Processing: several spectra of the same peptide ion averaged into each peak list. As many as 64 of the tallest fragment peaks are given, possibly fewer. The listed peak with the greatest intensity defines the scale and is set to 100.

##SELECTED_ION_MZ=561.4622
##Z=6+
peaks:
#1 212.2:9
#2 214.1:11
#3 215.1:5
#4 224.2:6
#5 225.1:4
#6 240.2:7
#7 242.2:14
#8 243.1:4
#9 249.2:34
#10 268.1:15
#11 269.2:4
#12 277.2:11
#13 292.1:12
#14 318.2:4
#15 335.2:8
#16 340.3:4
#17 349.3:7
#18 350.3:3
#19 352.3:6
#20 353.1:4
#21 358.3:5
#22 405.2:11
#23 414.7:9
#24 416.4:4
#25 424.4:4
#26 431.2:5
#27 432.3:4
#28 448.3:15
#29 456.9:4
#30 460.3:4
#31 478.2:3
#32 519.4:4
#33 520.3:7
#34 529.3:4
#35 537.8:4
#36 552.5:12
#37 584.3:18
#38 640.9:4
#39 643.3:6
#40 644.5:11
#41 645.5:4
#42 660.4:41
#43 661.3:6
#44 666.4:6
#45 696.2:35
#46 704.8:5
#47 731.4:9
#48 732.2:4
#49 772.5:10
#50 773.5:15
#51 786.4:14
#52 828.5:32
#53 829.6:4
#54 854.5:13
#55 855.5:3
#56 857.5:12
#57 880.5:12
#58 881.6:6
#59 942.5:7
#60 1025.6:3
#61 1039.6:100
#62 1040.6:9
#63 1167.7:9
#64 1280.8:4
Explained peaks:
m/z 335.2: y2
m/z 448.3: y3
m/z 660.4: y5
m/z 731.4: y6
m/z 828.5: y7
m/z 942.5: y8
m/z 1039.6: y9
m/z 520.3: y9++
m/z 1167.7: y10
m/z 584.3: y10++
m/z 1280.8: y11
m/z 640.9: y11++
m/z 786.4: y13++
m/z 358.3: b7++
m/z 318.2: y2-NH3
m/z 643.3: y5-NH3
m/z 529.3: a5
m/z 414.7: b8++ or y7++
m/z 661.3: y5 13C
m/z 829.6: y7 13C
m/z 1040.6: y9 13C
Candidate: RDAVN(deam)GTISYTN(deam)EAGKIYQLKPNPAVLIC(cam)R (90%)
Calculated mass: 3362.7293 Da | Intensity explained: 47% | Source protein: Malate synthase A (aceB, P08997) | Residues: 137-166

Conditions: The sample derives from Escherichia coli. Fragmentation method: HCD. Low-resolution MS/MS; allow 0.5 m/z on fragment masses.